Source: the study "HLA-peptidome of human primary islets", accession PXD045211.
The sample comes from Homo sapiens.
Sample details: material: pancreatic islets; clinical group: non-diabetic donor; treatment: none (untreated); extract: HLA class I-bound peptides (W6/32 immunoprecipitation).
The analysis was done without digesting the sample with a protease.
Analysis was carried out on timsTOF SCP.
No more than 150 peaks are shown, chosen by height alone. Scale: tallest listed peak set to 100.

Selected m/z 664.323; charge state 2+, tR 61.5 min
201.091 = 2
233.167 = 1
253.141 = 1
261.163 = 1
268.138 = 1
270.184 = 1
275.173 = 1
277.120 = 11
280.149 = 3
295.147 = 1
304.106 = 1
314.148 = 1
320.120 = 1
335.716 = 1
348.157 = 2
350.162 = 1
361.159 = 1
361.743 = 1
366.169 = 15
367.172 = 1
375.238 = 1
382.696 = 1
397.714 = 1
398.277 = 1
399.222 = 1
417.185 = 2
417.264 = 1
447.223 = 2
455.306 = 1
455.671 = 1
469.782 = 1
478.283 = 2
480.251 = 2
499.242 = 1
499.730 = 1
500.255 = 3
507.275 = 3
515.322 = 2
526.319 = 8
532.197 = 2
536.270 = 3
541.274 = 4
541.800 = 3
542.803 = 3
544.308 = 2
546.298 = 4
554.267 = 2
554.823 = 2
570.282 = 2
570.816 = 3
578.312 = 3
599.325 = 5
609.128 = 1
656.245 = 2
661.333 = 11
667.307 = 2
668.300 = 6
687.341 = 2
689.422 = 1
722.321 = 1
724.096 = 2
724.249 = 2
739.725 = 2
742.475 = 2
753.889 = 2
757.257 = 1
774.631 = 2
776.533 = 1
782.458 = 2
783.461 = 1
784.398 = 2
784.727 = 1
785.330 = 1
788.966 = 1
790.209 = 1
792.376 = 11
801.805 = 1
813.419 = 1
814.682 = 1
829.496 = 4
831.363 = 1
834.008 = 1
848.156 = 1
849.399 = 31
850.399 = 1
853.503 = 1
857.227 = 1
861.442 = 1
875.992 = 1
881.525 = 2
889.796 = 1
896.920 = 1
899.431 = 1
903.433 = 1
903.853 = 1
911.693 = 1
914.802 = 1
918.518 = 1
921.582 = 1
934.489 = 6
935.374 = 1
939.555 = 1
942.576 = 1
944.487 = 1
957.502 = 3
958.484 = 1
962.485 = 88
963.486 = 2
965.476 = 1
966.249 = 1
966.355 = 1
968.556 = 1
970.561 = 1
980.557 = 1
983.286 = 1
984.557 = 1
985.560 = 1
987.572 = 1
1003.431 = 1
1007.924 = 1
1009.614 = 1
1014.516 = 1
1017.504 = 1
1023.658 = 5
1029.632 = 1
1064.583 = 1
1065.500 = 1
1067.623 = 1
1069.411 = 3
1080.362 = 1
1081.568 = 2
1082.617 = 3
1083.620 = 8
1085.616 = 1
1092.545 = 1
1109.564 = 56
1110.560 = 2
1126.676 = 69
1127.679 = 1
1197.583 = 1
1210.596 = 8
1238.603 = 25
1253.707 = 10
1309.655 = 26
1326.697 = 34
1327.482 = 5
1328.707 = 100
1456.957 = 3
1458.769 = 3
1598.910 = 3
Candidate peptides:
- RLFEDMGLFEA 99%
Modifications: none
Chemical formula: C60H90N14O18S
Share of listed intensity explained: 39%
Cleavages seen: 8 of 10
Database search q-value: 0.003
Source protein: cGMP-inhibited 3',5'-cyclic phosphodiesterase 3A (PDE3A, Q14432)
Position in protein: 717-727
Species: Homo sapiens
Observed mass: 1326.631 Da
Ions assigned: 366.169 is y3, 536.270 is y5, 667.307 is y6, 417.264 is b3, 546.298 is b4, 661.333 is b5, 792.376 is b6, 849.399 is b7, 962.485 is b8, 1109.564 is b9, 1238.603 is b10, 201.091 is y2-18, 348.157 is y3-18, 944.487 is b8-18, 1092.545 is b9-17, 934.489 is a8, 1081.568 is a9, 1210.596 is a10, 417.185 is internal DMGL, 447.223 is internal GLFE, 367.172 is y3 iso1, 850.399 is b7 iso1, 963.486 is b8 iso1, 1110.560 is b9 iso1